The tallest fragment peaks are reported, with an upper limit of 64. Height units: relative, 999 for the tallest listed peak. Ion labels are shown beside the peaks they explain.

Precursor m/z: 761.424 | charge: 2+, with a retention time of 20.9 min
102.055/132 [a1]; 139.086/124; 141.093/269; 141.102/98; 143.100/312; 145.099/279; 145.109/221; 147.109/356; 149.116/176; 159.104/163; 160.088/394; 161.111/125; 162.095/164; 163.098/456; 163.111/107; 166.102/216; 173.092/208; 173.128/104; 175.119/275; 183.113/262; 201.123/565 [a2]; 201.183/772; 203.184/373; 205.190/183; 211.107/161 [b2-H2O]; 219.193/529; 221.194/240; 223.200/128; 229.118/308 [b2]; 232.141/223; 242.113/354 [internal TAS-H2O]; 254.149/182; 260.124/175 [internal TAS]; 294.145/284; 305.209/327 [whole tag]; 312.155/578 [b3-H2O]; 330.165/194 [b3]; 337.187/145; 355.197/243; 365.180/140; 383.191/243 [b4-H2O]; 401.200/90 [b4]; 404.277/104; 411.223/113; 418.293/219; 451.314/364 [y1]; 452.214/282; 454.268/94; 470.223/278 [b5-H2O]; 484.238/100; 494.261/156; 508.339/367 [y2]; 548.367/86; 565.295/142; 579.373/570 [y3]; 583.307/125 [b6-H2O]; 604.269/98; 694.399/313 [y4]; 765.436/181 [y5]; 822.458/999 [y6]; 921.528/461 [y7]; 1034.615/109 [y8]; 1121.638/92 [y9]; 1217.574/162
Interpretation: EVTASLVGADAGK[iTRAQ8plex]
Estimated confidence: very strong
Alternative assignments: none in contention
Modified residues: an iTRAQ 8-plex tag on K13
Calculated mass: 1520.8353 Da
Matched intensity: 43%
Bonds covered: 11 of 12
From protein: Allophycocyanin beta subunit (apcB, B0JRU8)
Position in protein: 135-147

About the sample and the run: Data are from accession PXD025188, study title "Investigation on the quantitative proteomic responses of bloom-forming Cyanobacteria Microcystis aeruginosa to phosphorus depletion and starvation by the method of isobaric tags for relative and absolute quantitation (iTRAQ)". This sample is of Microcystis aeruginosa origin. Sample details: strain: FACHB-905; material: cells; medium: BG-11 with varied phosphorus; time: 7 days; mixed conditions: phosphorus 5.4 mg/L (2 replicates), 0.054 mg/L (3 replicates), 0 mg/L (3 replicates); fraction: SCX fraction 5. The proteins underwent trypsin digestion. Data were collected with HCD fragmentation on Q Exactive HF.